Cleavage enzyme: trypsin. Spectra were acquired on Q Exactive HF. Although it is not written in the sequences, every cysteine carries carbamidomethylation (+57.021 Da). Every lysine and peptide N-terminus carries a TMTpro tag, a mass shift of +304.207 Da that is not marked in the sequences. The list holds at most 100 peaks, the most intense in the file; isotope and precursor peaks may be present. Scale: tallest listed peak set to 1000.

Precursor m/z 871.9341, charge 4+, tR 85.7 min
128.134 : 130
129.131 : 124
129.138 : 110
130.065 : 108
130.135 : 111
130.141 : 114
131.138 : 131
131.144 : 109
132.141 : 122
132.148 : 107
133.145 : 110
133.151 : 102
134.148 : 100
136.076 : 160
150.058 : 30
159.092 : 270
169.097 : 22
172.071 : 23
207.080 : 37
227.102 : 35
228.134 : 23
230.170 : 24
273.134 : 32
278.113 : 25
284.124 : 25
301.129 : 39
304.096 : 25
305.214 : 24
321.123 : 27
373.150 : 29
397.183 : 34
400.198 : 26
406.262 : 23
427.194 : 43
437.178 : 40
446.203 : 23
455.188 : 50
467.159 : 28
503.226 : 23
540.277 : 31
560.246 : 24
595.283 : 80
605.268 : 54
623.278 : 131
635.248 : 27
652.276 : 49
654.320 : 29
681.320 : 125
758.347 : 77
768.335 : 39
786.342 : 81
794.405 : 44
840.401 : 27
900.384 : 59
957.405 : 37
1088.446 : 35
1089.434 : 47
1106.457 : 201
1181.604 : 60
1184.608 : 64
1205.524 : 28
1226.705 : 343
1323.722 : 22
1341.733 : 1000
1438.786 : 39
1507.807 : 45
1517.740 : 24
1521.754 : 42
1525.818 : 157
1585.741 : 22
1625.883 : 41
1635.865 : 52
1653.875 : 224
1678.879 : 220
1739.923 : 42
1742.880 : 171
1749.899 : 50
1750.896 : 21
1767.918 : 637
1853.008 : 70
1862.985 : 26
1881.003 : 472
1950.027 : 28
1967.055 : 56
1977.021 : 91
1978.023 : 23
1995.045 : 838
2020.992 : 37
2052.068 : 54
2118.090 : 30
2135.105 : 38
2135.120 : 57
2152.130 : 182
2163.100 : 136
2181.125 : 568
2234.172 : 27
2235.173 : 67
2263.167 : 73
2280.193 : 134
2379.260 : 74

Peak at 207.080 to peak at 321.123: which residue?
Between the peaks lies a gap of 114.043, matching asparagine (N), for which the residue mass is 114.043.

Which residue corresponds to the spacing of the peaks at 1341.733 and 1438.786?
The residue matching the gap of 97.053 is proline (P), residue mass 97.053.

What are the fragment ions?
y1 +M at 150.058 | y2 +G at 207.080 | y3 +N at 321.123 | y6 +PAY at 652.276 | y12 at 1106.457 | y13 +V at 1205.524 | b1 +T at 406.262 | b3 +CD at 681.320 | b4 +I at 794.405 | b5 +K at 1226.705 | b6 +D at 1341.733 | b7 +P at 1438.786 | b8 +S at 1525.818 | b9 +Q at 1653.875 | b10 +N at 1767.918 | b11 +I at 1881.003 | b12 +N at 1995.045 | b13 +W at 2181.125 | b14 +V at 2280.193 | b15 +V at 2379.260 | y3-NH3 at 304.096 | y4-NH3 at 467.159 | y6-NH3 at 635.248 | y12-H2O at 1088.446 | y12-NH3 at 1089.434 | b6-H2O at 1323.722 | b8-H2O at 1507.807 | b9-H2O at 1635.865 | b10-H2O at 1749.899 | b11-H2O at 1862.985 | b12-H2O at 1977.021 | b13-H2O at 2163.100 | b14-NH3 at 2263.167 | a9 at 1625.883 | a10 at 1739.923 | a11 at 1853.008 | a12 at 1967.055 | internal-PA at 169.097 | internal-NG at 172.071 | internal-PE at 227.102 | internal-NI at 228.134 | internal-NW-CO at 273.134 | internal-YN at 278.113 | internal-PEG at 284.124 | internal-NW at 301.129 | internal-NWV at 400.198 | internal-PSQN at 427.194 | internal-PAYN at 446.203 | internal-PEGGGG at 455.188 | internal-PAYNG at 503.226 | internal-PSQNI at 540.277 | internal-PSQNIN at 654.320 | imm. Y at 136.076 | imm. W at 159.092 | tag ion at 305.214 | reporter at 128.134 | reporter at 129.131 | reporter at 129.138 | reporter at 130.135 | reporter at 130.141 | reporter at 131.138 | reporter at 131.144 | reporter at 132.141 | reporter at 132.148 | reporter at 133.145 | reporter at 133.151 | reporter at 134.148 | b10-H2O 13C at 1750.896 | b12-H2O 13C at 1978.023

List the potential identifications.
TCDIKDPSQNINWVVPEGGGGPAYNGM
Conf.: almost certain, 99%

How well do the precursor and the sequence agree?
m/z calculated: 871.9335. Resulting error: +0.7 ppm.

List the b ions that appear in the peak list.
b1, b3, b4, b5, b6, b7, b8, b9, b10, b11, b12, b13, b14 and b15.